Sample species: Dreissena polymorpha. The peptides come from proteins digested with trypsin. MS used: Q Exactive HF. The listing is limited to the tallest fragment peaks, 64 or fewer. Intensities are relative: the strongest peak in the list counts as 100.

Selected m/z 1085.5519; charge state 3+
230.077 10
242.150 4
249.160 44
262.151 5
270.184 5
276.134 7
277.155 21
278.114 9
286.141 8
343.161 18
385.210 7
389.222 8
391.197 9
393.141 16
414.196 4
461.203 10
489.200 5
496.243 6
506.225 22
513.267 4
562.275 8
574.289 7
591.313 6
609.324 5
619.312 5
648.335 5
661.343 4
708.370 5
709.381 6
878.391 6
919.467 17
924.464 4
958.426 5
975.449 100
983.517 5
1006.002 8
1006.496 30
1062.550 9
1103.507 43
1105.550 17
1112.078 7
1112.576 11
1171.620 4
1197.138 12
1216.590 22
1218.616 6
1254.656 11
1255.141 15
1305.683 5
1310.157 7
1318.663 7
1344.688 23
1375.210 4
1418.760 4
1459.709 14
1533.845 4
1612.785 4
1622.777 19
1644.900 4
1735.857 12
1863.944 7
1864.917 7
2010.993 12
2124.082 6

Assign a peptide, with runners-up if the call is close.
LYNDLQDGLVIFQLYDKIQPGC[+57.0215]VNWSR
Confidence: firm, 99%

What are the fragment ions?
internal ND at 230.077; internal LQ at 242.150; a2 at 249.160; y2 at 262.151; internal GLV at 270.184; internal FQ at 276.134; b2 at 277.155; internal YN at 278.114; internal DGL at 286.141; internal NDL at 343.161; internal DGLV at 385.210; internal IFQ at 389.222; b3 at 391.197; internal YND at 393.141; b4-NH3 at 489.200; b4 at 506.225; y4 at 562.275; a5 at 591.313; b5 at 619.312; y5 at 661.343; y7 at 878.391; y8-NH3 at 958.426; y8 at 975.449; y16²⁺ at 1006.002; y17²⁺ at 1062.550; y9 at 1103.507; y18²⁺ at 1112.078; y18²⁺ iso1 at 1112.576; y20²⁺ at 1197.138; y10 at 1216.590; y21²⁺ at 1254.656; y22-NH3²⁺ at 1310.157; y22²⁺ at 1318.663; y11 at 1344.688; y23²⁺ at 1375.210; y12 at 1459.709; y13 at 1622.777; y14 at 1735.857; y15 at 1863.944; y16 at 2010.993; y17 at 2124.082